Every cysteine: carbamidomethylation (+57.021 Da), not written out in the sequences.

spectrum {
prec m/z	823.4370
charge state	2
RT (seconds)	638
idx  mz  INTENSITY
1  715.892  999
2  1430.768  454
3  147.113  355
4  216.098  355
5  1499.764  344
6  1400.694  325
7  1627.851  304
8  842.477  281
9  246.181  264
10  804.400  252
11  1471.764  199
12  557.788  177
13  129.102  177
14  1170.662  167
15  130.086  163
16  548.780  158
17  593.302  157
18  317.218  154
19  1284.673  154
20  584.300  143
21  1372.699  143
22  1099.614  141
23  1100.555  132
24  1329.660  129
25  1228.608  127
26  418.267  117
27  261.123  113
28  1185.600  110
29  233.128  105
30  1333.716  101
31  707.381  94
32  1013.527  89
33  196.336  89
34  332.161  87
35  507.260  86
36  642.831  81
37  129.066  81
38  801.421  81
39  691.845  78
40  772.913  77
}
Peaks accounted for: y1 (147.11), y2 (246.18), y3 (317.22), y4 (418.27), y8 (842.48), y10 (1099.61), y11 (1170.66), y12 (1333.72), y13 (1430.77), y13^2 (715.89), y14^2 (772.91), b2 (216.10), b7 (804.40), b10 (1100.56), b11 (1228.61), b12 (1329.66), b13 (1400.69), b14 (1499.76), y1-H2O (129.10), y1-NH3 (130.09), y13-NH3^2 (707.38), b13-H2O^2 (691.85), a13 (1372.70), a14 (1471.76), int. PY-CO (233.13), int. PY (261.12), int. PYA (332.16)
Best hit: TNPYATRPAQQTAVK (confidence 99%)
Mods: none
Chemical formula: C71H116N22O23
Mass error: +0.7 ppm
Share of listed intensity explained: 78%
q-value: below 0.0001
Protein match: PCI domain-containing protein (SMACR_06143, A0A8S8ZEF2)
Location: 23-37
Observed mass: 1644.859 Da
Peptide ends: one end was not made by the enzyme
Residues whose order the peaks leave open: T6-R7, P8-Q10

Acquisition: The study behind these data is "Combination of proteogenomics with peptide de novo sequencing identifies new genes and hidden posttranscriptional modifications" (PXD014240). Source species: Sordaria macrospora. Sample details: strain: R19027 (wild type); genotype: wild type; genome: PRJNA391581; material: mycelium; time: 7 days; medium: BMM liquid medium; method: trypsin digestion, pH 8. Proteins were digested with trypsin.